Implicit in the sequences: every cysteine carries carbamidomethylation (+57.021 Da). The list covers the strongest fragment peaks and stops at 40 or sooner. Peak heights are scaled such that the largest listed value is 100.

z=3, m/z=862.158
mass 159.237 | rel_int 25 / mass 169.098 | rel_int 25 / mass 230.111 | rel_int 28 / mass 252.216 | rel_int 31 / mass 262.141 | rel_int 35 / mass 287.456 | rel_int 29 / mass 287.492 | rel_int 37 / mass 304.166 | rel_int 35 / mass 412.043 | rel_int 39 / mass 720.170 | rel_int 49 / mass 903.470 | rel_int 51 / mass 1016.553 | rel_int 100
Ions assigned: 1016.553 [y9]; 903.470 [y8]; 262.141 [y2]; 304.166 [b3]; 230.111 [int. QT]; 169.098 [int. PA]
Proposed peptide: FGVVQTTLPAILNTLLTLQEAVDK - 60%

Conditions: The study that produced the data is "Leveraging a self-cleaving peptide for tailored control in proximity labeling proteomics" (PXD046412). Sample species: Homo sapiens. Sample conditions: material: cells; extract: streptavidin pull-down of biotinylated proteins. Digested with trypsin. The instrument was Q Exactive HF. Fragment m/z values are singly charged equivalents where a charge could be assigned, and as recorded otherwise.